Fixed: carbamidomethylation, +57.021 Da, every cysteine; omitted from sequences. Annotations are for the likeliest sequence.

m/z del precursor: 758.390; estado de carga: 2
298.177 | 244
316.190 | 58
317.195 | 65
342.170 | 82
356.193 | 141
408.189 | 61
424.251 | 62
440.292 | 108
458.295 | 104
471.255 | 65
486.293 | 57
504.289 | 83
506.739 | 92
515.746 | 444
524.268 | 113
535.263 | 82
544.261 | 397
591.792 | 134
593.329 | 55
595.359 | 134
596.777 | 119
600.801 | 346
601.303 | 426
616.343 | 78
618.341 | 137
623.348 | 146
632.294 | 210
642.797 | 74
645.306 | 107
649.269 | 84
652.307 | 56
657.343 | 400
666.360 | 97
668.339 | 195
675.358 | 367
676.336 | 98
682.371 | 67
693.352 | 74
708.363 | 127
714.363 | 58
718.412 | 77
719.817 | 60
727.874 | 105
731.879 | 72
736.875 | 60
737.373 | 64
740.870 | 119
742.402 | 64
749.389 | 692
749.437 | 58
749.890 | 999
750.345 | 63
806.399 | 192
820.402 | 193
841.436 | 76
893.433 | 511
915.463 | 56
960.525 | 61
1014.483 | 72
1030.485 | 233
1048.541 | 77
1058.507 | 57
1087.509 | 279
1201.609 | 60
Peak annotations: y3 317.195, y6 618.341, y7 675.358, y8 806.399, y9 893.433, y10 1030.485, y10²⁺ 515.746, y11 1087.509, y11²⁺ 544.261, y12²⁺ 600.801, y13²⁺ 657.343, b3 316.190, b5 486.293, b6 623.348, b8 841.436, y6-NH3 601.303, y10-H2O²⁺ 506.739, y11-H2O²⁺ 535.263, y12-H2O²⁺ 591.792, b3-H2O 298.177, a5 458.295, a6 595.359, p-H2O²⁺ 749.389, p-NH3²⁺ 749.890
Assignment: TTILGHSMGGMLAAR
How sure: very strong
Not ruled out: none found
Mods: none
Elemental formula: C63H110N20O19S2
Matched intensity: 65%
Bonds covered: 9 of 14
Observed mass: 1514.765 Da
Order taken from the database: G10-L12, A13-R15

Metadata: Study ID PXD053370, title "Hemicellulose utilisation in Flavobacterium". Material from Flavobacterium sp. F52 was analysed. Recorded for this sample: strain: DSM2064 (UW101); material: whole cells; medium: minimal A medium with xyloglucan. Digestion: trypsin. The peptides were measured on Orbitrap Fusion.